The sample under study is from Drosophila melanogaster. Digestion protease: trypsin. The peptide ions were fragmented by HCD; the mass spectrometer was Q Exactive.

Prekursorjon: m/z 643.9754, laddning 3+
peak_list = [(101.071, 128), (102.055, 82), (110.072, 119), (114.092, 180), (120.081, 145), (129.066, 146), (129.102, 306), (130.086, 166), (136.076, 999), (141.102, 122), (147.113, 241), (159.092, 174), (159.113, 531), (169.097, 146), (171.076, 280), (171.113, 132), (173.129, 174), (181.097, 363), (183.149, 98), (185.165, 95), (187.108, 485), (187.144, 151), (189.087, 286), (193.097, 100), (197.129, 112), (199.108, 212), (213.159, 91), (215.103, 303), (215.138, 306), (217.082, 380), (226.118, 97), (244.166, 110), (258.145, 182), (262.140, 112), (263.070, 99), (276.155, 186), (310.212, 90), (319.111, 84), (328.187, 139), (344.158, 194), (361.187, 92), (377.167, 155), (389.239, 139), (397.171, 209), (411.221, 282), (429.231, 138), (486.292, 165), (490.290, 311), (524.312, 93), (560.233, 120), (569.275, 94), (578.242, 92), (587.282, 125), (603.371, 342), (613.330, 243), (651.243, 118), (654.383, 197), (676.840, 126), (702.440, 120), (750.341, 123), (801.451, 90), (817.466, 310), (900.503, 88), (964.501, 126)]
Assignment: TDPTYPAGYM(+15.99)DVITLEK, probability 99%
Modifications: oxidation on M10
Elemental formula: C86H132N18O30S
Intensity explained: 44%
Bonds covered: 10 of 16
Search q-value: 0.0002
Protein's organism: Drosophila melanogaster
Observed mass: 1928.904 Da
Labelled peaks:
- 102.055: imm E
- 129.102: y1-H2O
- 130.086: y1-NH3
- 136.076: imm Y
- 147.113: y1
- 189.087: a2
- 217.082: b2
- 226.118: internal PAG
- 258.145: y2-H2O
- 276.155: y2
- 328.187: internal DVI
- 389.239: y3
- 397.171: b4-H2O
- 429.231: internal DVIT
- 490.290: y4
- 560.233: b5-H2O
- 578.242: b5
- 587.282: internal PTYPAG
- 603.371: y5
- 651.243: internal PAGYM(+15.99)D
- 676.840: y12^2
- 702.440: y6
- 817.466: y7
- 900.503: y8-CH4SO
- 964.501: y8